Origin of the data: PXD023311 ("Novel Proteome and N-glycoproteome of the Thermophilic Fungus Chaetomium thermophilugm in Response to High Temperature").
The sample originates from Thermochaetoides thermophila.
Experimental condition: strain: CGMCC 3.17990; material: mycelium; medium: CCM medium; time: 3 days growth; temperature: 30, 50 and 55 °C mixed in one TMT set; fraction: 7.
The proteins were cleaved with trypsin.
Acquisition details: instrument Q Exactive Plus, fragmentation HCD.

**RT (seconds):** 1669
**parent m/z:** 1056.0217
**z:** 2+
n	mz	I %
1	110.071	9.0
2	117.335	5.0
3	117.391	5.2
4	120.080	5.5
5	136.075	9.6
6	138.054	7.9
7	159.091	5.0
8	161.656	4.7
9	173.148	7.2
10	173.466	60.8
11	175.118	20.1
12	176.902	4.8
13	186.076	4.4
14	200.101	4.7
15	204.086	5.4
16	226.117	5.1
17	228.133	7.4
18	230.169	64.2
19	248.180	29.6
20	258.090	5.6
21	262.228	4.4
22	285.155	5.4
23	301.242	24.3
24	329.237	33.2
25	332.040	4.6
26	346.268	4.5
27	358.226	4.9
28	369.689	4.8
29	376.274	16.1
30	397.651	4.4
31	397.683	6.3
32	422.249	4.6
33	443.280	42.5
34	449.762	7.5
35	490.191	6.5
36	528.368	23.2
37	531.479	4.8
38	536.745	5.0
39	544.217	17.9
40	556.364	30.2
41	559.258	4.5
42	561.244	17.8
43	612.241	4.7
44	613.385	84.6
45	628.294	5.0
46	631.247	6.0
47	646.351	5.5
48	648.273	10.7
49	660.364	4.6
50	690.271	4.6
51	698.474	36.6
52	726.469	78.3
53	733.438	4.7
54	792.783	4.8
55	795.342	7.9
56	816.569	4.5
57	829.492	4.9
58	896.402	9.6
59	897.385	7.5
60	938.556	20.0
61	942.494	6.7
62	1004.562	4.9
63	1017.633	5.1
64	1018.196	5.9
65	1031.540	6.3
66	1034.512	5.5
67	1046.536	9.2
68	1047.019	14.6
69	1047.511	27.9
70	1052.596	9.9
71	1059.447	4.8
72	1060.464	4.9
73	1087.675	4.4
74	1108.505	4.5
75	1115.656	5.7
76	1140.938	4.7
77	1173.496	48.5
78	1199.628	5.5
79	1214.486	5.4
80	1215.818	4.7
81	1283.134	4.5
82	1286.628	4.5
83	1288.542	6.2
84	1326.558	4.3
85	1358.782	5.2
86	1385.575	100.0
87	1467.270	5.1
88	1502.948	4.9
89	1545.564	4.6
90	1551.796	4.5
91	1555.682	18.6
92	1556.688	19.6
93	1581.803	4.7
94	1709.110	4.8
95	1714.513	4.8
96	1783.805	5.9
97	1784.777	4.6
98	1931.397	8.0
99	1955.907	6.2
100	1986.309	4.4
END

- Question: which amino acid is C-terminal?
  The residue is arginine (R).

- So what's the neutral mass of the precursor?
  2110.029 Da, from (m/z − 1.00728) × 2.

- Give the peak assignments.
  1385.575  y11
613.385  b4
726.469  b5
230.169  intact tag
1173.496  y9
443.280  b2
698.474  a5
329.237  b1
556.364  b3
1047.511  parent-NH3++
301.242  a1
528.368  a3
175.118  y1
938.556  b7
1556.688  y13 isotope
1555.682  y13
544.217  y4-NH3
561.244  y4
1047.019  parent-H2O++
648.273  y5
1052.596  b8
136.075  imm(Y)
795.342  y6
228.133  internal NL
490.191  internal PDNY
631.247  y5-NH3
258.090  internal PC[+57.0215]
120.080  imm(F)
285.155  internal NLG
1059.447  y8

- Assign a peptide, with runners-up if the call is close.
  {"[+229.1629]-VNLGIPDNYTFSPC[+57.0215]ER": 0.99}

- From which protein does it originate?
  adenosylmethionine decarboxylase (CTHT_0069110, G0SH87, Chaetomium thermophilum), residues 2 to 17.

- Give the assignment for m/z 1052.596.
  The annotation at m/z 1052.596 is b8, which stands for the first 8 residues (VNLGIPDN), charge 1+.

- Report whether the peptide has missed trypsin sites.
  Zero.